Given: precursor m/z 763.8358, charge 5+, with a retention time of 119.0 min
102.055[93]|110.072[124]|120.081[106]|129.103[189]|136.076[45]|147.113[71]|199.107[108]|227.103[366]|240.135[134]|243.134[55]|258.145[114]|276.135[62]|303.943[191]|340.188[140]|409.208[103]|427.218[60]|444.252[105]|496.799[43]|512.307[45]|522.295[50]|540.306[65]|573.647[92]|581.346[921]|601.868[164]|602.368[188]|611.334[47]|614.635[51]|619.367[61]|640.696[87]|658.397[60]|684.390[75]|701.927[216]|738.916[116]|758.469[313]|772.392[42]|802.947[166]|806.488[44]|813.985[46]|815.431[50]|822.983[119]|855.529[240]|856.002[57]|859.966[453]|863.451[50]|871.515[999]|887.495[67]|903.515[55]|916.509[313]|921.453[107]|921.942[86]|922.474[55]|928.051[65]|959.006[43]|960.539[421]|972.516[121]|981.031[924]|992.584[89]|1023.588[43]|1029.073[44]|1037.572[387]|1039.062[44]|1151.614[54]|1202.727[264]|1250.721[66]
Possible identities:
1) KIAELEMGLLHLQQNIEIPEISLPIHPIITNVAK: high, 90%
Chemical formula: C174H292N44O49S
Calculated monoisotopic mass: 3814.1431 Da
Matched intensity: 78%
Backbone bonds with an ion: 16 of 33
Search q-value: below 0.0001
Organism: Mus musculus
Precursor neutral mass: 3814.143 Da
Order not shown by the fragments: K1-E6, G8-Q13, E20-I21, P24-I25, I28-A33
Peak identities: 871.52 (y16²⁺); 981.03 (b17²⁺); 581.35 (y16³⁺); 859.97 (b15²⁺); 1037.57 (b18²⁺); 227.10 (int. PE); 758.47 (y7); 916.51 (b16²⁺); 1202.73 (y11); 855.53 (y8); 701.93 (y13²⁺); 129.10 (y1-H2O); 602.37 (y11²⁺ 13C); 802.95 (b14²⁺); 601.87 (y11²⁺); 340.19 (int. EIP); 110.07 (immonium H); 972.52 (b17-NH3²⁺); 822.98 (y15²⁺); 738.92 (b13²⁺); 258.15 (y5-NH3²⁺); 199.11 (int. PE-CO); 102.06 (immonium E); 573.65 (b15³⁺); 992.58 (y9); 684.39 (b6); 147.11 (y1); 540.31 (int. PEISL); 928.05 (y17²⁺); 658.40 (y12²⁺); 427.22 (int. PEIS); 243.13 (int. EL); 815.43 (b7); 611.33 (b16³⁺); 813.99 (y15-H2O²⁺); 1029.07 (b18-NH3²⁺); 496.80 (y9²⁺)

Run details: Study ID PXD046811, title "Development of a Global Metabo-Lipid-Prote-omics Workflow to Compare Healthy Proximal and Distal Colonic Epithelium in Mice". The origin of the sample is Mus musculus. Sample conditions: genotype: wild type; health: healthy. Digestion: trypsin. Acquired on Q Exactive HF-X with HCD.